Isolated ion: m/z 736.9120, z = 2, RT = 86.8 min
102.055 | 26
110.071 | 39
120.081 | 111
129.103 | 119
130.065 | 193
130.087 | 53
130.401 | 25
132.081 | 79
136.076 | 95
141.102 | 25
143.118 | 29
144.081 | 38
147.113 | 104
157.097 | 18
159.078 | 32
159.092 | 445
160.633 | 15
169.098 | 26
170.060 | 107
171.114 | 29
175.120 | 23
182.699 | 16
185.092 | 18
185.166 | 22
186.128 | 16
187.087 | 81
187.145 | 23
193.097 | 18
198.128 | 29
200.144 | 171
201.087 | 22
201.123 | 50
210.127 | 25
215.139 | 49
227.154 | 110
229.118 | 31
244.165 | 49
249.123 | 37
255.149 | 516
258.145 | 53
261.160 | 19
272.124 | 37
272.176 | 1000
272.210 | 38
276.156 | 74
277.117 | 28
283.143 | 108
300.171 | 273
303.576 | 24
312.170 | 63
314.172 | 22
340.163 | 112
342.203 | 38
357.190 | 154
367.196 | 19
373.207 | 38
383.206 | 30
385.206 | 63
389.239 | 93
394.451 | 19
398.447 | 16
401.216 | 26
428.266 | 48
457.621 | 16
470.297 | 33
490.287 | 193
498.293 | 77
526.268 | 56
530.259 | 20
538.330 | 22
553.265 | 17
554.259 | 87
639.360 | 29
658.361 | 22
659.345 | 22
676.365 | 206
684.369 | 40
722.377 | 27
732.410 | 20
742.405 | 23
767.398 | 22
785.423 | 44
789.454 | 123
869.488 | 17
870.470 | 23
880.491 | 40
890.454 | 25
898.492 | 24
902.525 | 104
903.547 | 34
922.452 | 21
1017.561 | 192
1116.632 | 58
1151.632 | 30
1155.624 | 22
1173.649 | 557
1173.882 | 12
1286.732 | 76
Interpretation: WLGVDLLWTLEK 99%
Modifications: none | Protein: Glucose-6-phosphatase catalytic subunit 1 (G6PC1, Q29RU6) | Residues: 229-240
Ion assignments: immonium E = 102.055, y1-H2O = 129.103, y1-NH3 = 130.087, internal LG-CO = 143.118, y1 = 147.113, internal GV = 157.097, immonium W = 159.092, internal LG = 171.114, internal TL-CO = 187.145, internal DL-CO = 201.123, internal TL = 215.139, internal DL = 229.118, y2-H2O = 258.145, internal GVD = 272.124, a2 = 272.176, y2 = 276.156, b2 = 300.171, internal DLL = 342.203, b3 = 357.190, internal LWT-H2O = 383.206, internal LGVD = 385.206, y3 = 389.239, internal LWT = 401.216, y4 = 490.287, internal WTLE = 530.259, y5-H2O = 658.361, y5-NH3 = 659.345, y5 = 676.365, b6 = 684.369, y6 = 789.454, y7 = 902.525, y8 = 1017.561, y9 = 1116.632, y10 = 1173.649, y11 = 1286.732

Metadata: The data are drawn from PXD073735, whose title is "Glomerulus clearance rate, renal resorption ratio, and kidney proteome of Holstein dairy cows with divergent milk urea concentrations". Source organism: Bos taurus. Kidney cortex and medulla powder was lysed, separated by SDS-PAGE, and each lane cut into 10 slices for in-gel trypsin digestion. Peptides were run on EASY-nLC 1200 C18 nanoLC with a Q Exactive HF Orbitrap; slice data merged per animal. Sample conditions: strain: German Holstein; material: kidney cortex and medulla; medium: total mixed ration, 15% crude protein. The protease here was trypsin. What were the spectra measured on? Q Exactive HF.